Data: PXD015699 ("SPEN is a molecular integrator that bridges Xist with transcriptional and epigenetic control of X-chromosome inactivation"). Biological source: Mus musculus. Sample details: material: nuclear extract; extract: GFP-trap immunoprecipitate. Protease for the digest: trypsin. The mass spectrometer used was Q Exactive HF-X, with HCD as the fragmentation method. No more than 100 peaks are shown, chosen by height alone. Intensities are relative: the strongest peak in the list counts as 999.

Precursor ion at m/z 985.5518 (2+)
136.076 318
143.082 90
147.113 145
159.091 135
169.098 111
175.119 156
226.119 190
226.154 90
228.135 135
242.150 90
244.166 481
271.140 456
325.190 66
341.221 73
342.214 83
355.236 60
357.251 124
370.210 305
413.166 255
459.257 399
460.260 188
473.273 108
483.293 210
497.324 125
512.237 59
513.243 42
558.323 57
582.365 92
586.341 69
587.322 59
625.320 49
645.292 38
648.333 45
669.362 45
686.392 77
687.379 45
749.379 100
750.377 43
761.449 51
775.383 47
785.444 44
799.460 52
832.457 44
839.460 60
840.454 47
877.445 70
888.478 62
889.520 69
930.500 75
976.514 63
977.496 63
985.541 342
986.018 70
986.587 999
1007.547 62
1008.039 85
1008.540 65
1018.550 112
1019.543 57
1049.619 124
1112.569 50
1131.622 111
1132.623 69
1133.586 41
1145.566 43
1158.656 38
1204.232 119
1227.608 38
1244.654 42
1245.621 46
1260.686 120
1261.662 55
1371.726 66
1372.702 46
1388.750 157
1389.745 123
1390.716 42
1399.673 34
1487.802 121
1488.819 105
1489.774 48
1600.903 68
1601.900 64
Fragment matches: 136.076 imm. Y, 143.082 b2, 147.113 y1, 226.154 y2-H2O, 228.135 internal QV, 242.150 internal QL, 244.166 y2, 271.140 b3, 341.221 internal QVL, 342.214 a4, 355.236 internal QLL, 357.251 y3, 370.210 b4, 483.293 b5, 582.365 b6, 761.449 y6, 839.460 b8, 889.520 y7, 1018.550 y8, 1131.622 y9, 1132.623 y9 M+1, 1260.686 y10, 1371.726 y11-NH3, 1372.702 b12, 1388.750 y11, 1389.745 y11 M+1, 1487.802 y12, 1600.903 y13, 1601.900 y13 M+1
Candidate: AAQVLVQELEQYQLLPK, 0.99
Mods: none; Formula: C90H148N22O27; Cleavages seen: 14 of 16; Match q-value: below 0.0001; From protein: Bromodomain and WD repeat-containing protein 1 (Brwd1, Q921C3); Protein's organism: Mus musculus; Neutral mass: 1969.089 Da